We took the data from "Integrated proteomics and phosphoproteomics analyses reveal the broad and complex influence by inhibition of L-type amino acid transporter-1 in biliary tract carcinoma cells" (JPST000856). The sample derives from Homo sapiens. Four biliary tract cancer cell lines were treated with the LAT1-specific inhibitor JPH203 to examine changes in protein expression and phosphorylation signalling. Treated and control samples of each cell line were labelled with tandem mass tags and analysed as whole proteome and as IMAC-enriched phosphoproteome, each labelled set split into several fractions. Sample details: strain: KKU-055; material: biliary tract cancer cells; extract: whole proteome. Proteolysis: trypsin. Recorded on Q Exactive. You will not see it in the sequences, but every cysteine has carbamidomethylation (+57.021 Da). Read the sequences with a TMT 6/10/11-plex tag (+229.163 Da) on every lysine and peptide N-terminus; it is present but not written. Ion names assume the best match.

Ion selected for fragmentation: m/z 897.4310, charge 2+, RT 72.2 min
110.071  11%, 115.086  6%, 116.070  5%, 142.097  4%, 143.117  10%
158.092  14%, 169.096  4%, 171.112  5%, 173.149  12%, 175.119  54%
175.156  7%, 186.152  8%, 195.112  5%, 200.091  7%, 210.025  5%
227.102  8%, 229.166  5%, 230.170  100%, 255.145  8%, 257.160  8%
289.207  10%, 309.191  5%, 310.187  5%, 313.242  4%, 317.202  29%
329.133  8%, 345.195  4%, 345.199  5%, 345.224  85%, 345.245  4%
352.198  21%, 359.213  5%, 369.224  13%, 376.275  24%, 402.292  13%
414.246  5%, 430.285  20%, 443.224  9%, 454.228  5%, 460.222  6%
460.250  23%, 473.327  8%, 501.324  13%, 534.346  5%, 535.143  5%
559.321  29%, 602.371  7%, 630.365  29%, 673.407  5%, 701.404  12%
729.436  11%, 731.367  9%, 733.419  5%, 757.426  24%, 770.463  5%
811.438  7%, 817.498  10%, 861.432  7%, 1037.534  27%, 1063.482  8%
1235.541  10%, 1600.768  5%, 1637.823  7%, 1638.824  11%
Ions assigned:
175.119 → y1
345.224 → y3
460.250 → y4
559.321 → y5
731.367 → y7
317.202 → b1
430.285 → b2
501.324 → b3
630.365 → b4
701.404 → b5
861.432 → b6
1063.482 → b8
1235.541 → b10
158.092 → y1-NH3
257.160 → y2-NH3
443.224 → y4-NH3
289.207 → a1
402.292 → a2
473.327 → a3
602.371 → a4
673.407 → a5
143.117 → int(AV-CO)
171.112 → int(AV)
230.170 → cleaved tag
Putative peptide: SLAEACSDGDVN(deam)AVR [0.99]
PTMs: deamidation on N12 | Elemental formula: C69[13C]4H121N20[15N]O29S | Precursor error: +0.6 ppm | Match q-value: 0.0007 | Organism: Homo sapiens | Observed mass: 1792.847 Da | Residues the ladder does not order: S7-D8, G9-D10, A13-V14